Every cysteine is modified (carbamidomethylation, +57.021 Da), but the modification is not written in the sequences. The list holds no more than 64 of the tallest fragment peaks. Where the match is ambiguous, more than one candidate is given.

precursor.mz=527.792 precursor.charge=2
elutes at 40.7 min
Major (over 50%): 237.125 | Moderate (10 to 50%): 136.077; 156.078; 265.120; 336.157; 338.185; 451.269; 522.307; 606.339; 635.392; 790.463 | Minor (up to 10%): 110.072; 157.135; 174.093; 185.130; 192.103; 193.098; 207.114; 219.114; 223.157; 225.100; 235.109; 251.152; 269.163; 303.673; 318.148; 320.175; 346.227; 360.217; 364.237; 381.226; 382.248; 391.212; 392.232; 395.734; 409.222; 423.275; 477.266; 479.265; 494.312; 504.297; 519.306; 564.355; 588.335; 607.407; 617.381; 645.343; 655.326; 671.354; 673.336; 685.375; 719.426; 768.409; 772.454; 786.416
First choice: TYALSHLIH
Match confidence: firm, 99%
PTMs: none | Cleavages seen: 8 of 8 | Observed mass: 1053.569 Da | Order taken from the database: none
What each peak is:
110.072,imm(H)
136.077,imm(Y)
156.078,y1
157.135,int(AL-CO)
185.130,int(AL)
207.114,int(YA-CO)
225.100,int(SH)
235.109,int(YA)
237.125,a2
251.152,y2-H2O
265.120,b2
269.163,y2
303.673,y5++
318.148,b3-H2O
320.175,int(LSH-H2O)
336.157,b3
338.185,int(LSH)
360.217,y6++
364.237,y3-H2O
382.248,y3
395.734,y7++
409.222,int(ALSH)
451.269,int(LSHL)
477.266,y8++
519.306,y4
588.335,y5-H2O
606.339,y5
645.343,a6
655.326,b6-H2O
673.336,b6
719.426,y6
768.409,b7-H2O
772.454,y7-H2O
786.416,b7
790.463,y7

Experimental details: The biological material was derived from Homo sapiens. Spectra were acquired by HCD fragmentation.